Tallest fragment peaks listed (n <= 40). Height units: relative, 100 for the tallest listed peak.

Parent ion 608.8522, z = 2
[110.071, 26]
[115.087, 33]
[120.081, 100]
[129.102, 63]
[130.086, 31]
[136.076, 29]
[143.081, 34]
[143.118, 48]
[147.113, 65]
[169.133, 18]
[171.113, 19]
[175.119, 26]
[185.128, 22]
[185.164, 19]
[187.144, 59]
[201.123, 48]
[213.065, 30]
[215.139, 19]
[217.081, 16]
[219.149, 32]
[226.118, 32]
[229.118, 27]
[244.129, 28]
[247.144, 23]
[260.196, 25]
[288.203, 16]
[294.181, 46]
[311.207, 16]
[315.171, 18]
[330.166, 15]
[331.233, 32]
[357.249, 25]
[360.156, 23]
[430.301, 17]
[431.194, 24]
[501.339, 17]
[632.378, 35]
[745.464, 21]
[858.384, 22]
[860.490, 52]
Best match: AATLDLMAVALK
Chance of being right: 0.99
Precursor mass error: +0.1 ppm
Explained intensity: 44%
Cleavages seen: 10 of 11
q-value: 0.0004
Matched peaks:
115.09  a2
129.10  y1-18
130.09  y1-17
143.08  b2
147.11  y1
226.12  b3-18
244.13  b3
260.20  y2
330.17  TLD internal
331.23  y3
360.16  DLM internal
430.30  y4
431.19  DLMA internal
501.34  y5
632.38  y6
745.46  y7
860.49  y8

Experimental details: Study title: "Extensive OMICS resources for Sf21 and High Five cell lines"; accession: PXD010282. The study's record names Spodoptera frugiperda and Trichoplusia ni. Conditions of this sample: strain: Sf21; material: cells; extract: tryptic peptides, high pH reversed-phase prefractionated; method: MaxQuant Andromeda peak list, HCD FTMS. The protease used was trypsin. Peaks come from MaxQuant's processed lists, in which most multiply charged fragments are given as 1+.